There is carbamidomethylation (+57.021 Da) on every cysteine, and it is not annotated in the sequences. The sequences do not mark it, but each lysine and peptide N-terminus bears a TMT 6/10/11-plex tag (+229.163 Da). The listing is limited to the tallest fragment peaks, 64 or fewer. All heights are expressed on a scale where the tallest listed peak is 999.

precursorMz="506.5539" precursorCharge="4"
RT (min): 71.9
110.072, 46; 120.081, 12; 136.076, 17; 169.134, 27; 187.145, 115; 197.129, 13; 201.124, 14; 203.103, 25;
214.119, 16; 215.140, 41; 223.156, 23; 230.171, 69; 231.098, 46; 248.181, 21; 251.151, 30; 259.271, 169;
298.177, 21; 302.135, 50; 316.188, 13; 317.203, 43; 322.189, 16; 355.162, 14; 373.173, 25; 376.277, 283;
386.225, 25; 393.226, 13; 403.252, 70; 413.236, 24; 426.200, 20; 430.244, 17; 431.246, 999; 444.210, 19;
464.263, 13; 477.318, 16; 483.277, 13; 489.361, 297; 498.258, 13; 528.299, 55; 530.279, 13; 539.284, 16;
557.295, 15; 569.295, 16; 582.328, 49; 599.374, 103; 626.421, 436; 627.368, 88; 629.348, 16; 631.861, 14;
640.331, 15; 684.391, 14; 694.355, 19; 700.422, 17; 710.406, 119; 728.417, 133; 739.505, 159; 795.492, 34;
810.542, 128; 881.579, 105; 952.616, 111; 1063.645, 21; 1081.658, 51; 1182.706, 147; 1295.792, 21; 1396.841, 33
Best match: SNPVTITEAAALHIK 99%
Mods: only the fixed ones
Mass error: -0.7 ppm
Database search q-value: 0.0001
Protein: Uncharacterized protein SufA (sufA, O32113)
Protein positions: 2-16
Protein's organism: Bacillus subtilis
Fragment annotation: 376.277 -> y1, 489.361 -> y2, 626.421 -> y3, 739.505 -> y4, 810.542 -> y5, 881.579 -> y6, 952.616 -> y7, 1081.658 -> y8, 1182.706 -> y9, 1295.792 -> y10, 1396.841 -> y11, 317.203 -> b1, 431.246 -> b2, 528.299 -> b3, 627.368 -> b4, 728.417 -> b5, 1063.645 -> y8-H2O, 413.236 -> b2-H2O, 710.406 -> b5-H2O, 403.252 -> a2, 599.374 -> a4, 700.422 -> a5, 169.134 -> int. PV-CO, 187.145 -> int. TI-CO, 197.129 -> int. PV, 201.124 -> int. VT, 203.103 -> int. TE-CO, 214.119 -> int. AAA, 215.140 -> int. TI, 223.156 -> int. LH-CO, 231.098 -> int. TE, 251.151 -> int. LH, 298.177 -> int. PVT, 302.135 -> int. TEA, 316.188 -> int. TIT, 322.189 -> int. ALH, 373.173 -> int. TEAA, 393.226 -> int. AALH, 110.072 -> imm H, 230.171 -> tag ion

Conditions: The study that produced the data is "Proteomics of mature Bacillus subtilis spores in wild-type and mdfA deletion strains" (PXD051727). Taxon: Bacillus subtilis PY79. Protease used: trypsin. The mass spectrometer used for acquisition was Orbitrap Fusion.